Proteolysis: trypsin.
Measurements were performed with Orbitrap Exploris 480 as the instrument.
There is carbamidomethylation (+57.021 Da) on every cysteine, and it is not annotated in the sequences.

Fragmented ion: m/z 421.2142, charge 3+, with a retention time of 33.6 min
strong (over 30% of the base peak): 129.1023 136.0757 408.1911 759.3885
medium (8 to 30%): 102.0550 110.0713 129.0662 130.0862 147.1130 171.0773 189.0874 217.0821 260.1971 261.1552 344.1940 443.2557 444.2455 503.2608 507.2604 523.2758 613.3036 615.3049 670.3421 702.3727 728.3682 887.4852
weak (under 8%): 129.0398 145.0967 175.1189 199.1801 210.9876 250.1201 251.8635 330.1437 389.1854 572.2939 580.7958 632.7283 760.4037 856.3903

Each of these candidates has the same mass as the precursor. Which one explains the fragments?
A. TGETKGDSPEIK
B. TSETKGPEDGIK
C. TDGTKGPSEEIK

Option C. b and y ions that find a matching peak: 3 for A, 4 for B and 9 for C.

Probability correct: 0.99
Matched peaks:
m/z 102.0550: imm E
m/z 129.1023: y1-H2O
m/z 130.0862: y1-NH3
m/z 147.1130: y1
m/z 189.0874: a2
m/z 217.0821: b2
m/z 260.1971: y2
m/z 344.1940: int GTKG
m/z 444.2455: y8^2
m/z 523.2758: y10^2
m/z 580.7958: y11^2
m/z 702.3727: y6
m/z 759.3885: y7
m/z 887.4852: y8